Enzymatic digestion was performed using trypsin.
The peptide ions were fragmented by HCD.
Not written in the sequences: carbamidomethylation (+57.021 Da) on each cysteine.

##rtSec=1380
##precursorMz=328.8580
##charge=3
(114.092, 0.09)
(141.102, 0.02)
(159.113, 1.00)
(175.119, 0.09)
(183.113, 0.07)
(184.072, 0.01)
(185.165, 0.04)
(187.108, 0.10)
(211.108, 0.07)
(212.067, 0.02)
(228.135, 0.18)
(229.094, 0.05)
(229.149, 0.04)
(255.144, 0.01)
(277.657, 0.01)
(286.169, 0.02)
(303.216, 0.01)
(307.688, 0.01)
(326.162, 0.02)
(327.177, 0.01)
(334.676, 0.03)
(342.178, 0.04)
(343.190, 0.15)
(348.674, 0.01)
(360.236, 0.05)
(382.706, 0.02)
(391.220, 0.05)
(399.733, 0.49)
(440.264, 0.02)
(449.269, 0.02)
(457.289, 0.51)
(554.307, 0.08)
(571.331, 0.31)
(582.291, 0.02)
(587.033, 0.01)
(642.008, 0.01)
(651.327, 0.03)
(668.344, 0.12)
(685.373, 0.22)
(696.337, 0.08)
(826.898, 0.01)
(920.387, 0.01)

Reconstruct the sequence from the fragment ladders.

Since the precursor at m/z 328.8580 has charge 3+, its neutral mass is 983.552 Da.

y ions in order from the C-terminus, measured from water plus a proton (19.018):
y1 175.119: +156.101 = R
y2 303.216: +128.097 = K
y3 360.236: +57.020 = G
y4 457.289: +97.053 = P
y5 571.331: +114.042 = N
y6 685.373: +114.042 = N
MH+ - last y ion: 299.19 = unidentified residues

Reading, N- to C-terminus: [299.19]NNPGKR (unresolved stretches are given as masses).

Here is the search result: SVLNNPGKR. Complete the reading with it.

299.19: SVL, 299.185 by calculation
Whole peptide: calculated 983.551 Da, measured 983.552.

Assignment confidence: 0.99
Matched peaks: 159.113 (a2), 175.119 (y1), 187.108 (b2), 228.135 (internal LN), 229.094 (internal NN), 229.149 (y4(2+)), 277.657 (y5-NH3(2+)), 286.169 (y5(2+)), 303.216 (y2), 334.676 (y6-NH3(2+)), 342.178 (internal LNN), 343.190 (y6(2+)), 360.236 (y3), 391.220 (y7-NH3(2+)), 399.733 (y7(2+)), 440.264 (y4-NH3), 449.269 (y8(2+)), 457.289 (y4), 554.307 (y5-NH3), 571.331 (y5), 668.344 (y6-NH3), 685.373 (y6)